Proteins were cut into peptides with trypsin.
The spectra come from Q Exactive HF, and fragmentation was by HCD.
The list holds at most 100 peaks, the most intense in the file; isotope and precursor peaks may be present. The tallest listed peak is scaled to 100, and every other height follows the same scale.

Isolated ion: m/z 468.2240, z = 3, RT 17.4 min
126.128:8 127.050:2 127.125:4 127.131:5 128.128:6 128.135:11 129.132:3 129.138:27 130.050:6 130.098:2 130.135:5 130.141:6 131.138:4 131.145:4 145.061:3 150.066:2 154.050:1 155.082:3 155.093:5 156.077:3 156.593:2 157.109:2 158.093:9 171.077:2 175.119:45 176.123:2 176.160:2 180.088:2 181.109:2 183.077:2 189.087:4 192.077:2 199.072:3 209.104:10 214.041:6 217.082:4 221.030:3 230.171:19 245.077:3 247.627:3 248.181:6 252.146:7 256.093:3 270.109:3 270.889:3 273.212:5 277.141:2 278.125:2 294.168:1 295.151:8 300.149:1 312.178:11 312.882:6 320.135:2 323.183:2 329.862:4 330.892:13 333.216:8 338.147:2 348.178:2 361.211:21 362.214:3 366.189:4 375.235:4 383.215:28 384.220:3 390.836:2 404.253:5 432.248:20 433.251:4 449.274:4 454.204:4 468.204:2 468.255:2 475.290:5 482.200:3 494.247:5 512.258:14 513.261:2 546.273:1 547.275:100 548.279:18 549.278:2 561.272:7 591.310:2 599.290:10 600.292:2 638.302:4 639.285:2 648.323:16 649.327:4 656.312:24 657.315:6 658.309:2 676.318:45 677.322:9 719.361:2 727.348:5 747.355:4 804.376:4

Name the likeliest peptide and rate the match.
(tmt)-MADEAGSEAHR (99%)

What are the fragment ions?
y(1) 175.119, y(2) 312.178, y(2) 2+ 156.593, y(3) 383.215, y(4) 512.258, y(5) 599.290, y(5) 2+ 300.149, y(6) 656.312, y(7) 727.348, b(1) 361.211, b(2) 432.248, b(3) 547.275, b(4) 676.318, b(5) 747.355, b(6) 804.376, y(1)-H2O 157.109, y(1)-NH3 158.093, y(2)-H2O 294.168, y(2)-NH3 295.151, y(3)-NH3 366.189, y(4)-H2O 494.247, y(4)-H2O 2+ 247.627, y(6)-H2O 638.302, y(6)-NH3 639.285, b(4)-H2O 658.309, a(1) 333.216, a(2) 404.253, a(4) 648.323, a(5) 719.361, internal GS-H2O 127.050, internal GS 145.061, internal AH-CO 181.109, internal SE-CO 189.087, internal SE-H2O 199.072, internal AH 209.104, internal SE 217.082, internal DE 245.077, internal EAH-H2O 320.135, internal EAH 338.147, intact tag 230.171, tag reporter 126.128, tag reporter 127.125, tag reporter 127.131, tag reporter 128.128, tag reporter 128.135, tag reporter 129.132, tag reporter 129.138, tag reporter 130.135, tag reporter 130.141, tag reporter 131.138, tag reporter 131.145, y(1) isotope 176.123, b(1) isotope 362.214, y(3) isotope 384.220, b(2) isotope 433.251, y(4) isotope 513.261, b(3) isotope 548.279, b(3) 2nd isotope 549.278, y(5) isotope 600.292, a(4) isotope 649.327, y(6) isotope 657.315, b(4) isotope 677.322

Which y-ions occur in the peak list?
y1, y2, y3, y4, y5, y6 and y7.

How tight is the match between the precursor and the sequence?
The computed m/z is 468.2243; the error is therefore -0.6 ppm.

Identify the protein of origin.
Fibrinogen alpha chain (Fga, E9PV24), residues 525 to 535.

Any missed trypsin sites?
None present.